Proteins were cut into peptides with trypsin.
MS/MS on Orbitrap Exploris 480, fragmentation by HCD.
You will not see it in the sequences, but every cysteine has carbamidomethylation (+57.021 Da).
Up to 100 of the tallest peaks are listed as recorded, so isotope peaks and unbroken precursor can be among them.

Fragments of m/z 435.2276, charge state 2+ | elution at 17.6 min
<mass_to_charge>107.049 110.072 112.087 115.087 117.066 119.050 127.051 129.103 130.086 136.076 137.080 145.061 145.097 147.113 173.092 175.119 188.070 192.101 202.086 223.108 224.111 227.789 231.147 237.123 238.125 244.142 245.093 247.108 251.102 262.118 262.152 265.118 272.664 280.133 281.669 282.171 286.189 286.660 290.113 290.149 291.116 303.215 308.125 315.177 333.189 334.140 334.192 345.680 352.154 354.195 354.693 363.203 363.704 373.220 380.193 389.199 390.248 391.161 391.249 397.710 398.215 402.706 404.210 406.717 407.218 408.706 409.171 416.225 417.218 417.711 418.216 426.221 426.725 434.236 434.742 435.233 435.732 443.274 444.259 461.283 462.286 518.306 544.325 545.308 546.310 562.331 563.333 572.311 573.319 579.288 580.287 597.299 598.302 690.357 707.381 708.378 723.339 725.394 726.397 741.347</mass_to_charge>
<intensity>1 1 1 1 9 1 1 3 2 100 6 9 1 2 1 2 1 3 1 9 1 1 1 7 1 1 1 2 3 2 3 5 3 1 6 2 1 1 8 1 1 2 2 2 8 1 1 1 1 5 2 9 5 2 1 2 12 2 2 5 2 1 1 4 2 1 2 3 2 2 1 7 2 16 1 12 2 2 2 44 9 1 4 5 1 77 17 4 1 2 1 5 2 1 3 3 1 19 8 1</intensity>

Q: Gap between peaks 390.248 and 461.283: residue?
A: For a gap of 71.035, the match is alanine (A), with residue mass 71.037.

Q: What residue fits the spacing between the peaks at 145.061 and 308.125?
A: Observed 163.064, residue mass 163.063, matched to tyrosine (Y).

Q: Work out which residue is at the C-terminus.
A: That is lysine (K).

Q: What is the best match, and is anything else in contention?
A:
  GSYTASRK: 99%

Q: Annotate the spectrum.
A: 136.08 (immonium Y); 562.33 (y5); 461.28 (y4); 725.39 (y6); 563.33 (y5 iso1); 390.25 (y3); 363.20 (y6^2); 117.07 (a2); 145.06 (b2); 462.29 (y4 iso1); 223.11 (int. SY-CO); 290.11 (b3-H2O); 726.40 (y6 iso1); 237.12 (int. YT-CO); 426.22 (precursor-H2O^2); 137.08 (immonium Y iso1); 281.67 (y5^2); 354.20 (y6-H2O^2); 265.12 (int. YT); 545.31 (y5-NH3); 363.70 (y6^2 iso1); 397.71 (y7-H2O^2); 544.33 (y5-H2O); 406.72 (y7^2); 416.23 (int. TASR); 272.66 (y5-H2O^2); 707.38 (y6-H2O); 708.38 (y6-H2O iso1); 251.10 (int. SY); 129.10 (y1-H2O); 308.13 (b3); 407.22 (y7^2 iso1); 444.26 (y4-NH3); 373.22 (y3-NH3); 354.69 (y6-H2O^2 iso1); 391.25 (y3 iso1); 315.18 (int. ASR); 391.16 (b4-H2O); 443.27 (y4-H2O); 426.73 (precursor-H2O^2 iso1); 409.17 (b4); 398.22 (y7-H2O^2 iso1); 282.17 (y5^2 iso1); 247.11 (int. YT-H2O); 130.09 (y1-NH3); 303.22 (y2); 147.11 (y1); 334.14 (int. SYT-H2O); 546.31 (y5-NH3 iso1); 224.11 (int. SY-CO iso1); 173.09 (int. TA); 352.15 (int. SYT); 127.05 (b2-H2O); 723.34 (b7); 145.10 (int. TA-CO); 291.12 (b3-H2O iso1); 286.19 (y2-NH3); 231.15 (y4^2); 112.09 (immonium R-NH3); 238.13 (int. YT-CO iso1); 244.14 (int. SR)

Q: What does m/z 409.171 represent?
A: What appears at m/z 409.171 is b4, namely the first 4 residues (GSYT), charge 1+.

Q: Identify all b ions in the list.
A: b2, b3, b4 and b7.

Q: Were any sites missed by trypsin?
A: 1 in total, after R7.

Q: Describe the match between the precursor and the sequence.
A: The calculated value is m/z 435.2274, and the resulting error is +0.4 ppm.